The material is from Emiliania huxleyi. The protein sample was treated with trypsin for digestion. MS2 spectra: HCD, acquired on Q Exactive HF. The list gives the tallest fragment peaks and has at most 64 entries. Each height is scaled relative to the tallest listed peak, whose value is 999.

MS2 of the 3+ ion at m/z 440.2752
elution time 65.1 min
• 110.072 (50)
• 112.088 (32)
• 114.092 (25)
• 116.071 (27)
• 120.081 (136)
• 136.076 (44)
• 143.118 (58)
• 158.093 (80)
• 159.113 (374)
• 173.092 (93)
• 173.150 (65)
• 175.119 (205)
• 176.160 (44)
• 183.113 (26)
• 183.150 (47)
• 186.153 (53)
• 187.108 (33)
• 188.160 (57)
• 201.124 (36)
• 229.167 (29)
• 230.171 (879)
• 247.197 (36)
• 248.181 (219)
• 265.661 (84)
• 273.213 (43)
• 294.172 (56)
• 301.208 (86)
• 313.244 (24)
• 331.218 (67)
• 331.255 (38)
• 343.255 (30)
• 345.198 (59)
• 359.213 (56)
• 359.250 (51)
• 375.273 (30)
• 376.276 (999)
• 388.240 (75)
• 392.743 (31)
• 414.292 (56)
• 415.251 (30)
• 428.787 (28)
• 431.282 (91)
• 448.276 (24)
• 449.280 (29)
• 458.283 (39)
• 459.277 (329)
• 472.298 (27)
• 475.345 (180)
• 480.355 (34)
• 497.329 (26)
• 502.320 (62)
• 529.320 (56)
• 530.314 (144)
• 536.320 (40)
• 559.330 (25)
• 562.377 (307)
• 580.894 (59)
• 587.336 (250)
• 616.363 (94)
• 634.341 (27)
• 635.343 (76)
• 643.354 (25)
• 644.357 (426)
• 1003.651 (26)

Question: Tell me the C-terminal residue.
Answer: Residue: lysine (K).

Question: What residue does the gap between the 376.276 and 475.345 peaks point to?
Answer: Peak-to-peak difference 99.069; matches valine (V), residue mass 99.068.

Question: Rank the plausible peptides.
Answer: [TMT6plex]-TGAAGGISVK[TMT6plex] (confident)

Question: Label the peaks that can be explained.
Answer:
- y1, 376.276
- y2, 475.345
- y3, 562.377
- b1, 331.218
- b2, 388.240
- b3, 459.277
- b4, 530.314
- b5, 587.336
- b6, 644.357
- y1-17, 359.250
- a3, 431.282
- a4, 502.320
- a6, 616.363
- int(SV-28), 159.113
- int(IS-18), 183.113
- int(SV), 187.108
- int(IS), 201.124
- tag ion, 230.171

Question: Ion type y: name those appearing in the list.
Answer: y1, y2 and y3.

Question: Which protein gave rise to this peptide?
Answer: Ornithine cyclodeaminase (EHUX00137_LOCUS4691, A0A7S3W0R1), residues 163 to 172 (other genes whose proteins hold it: 2).

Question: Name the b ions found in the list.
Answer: b1, b2, b3, b4, b5 and b6.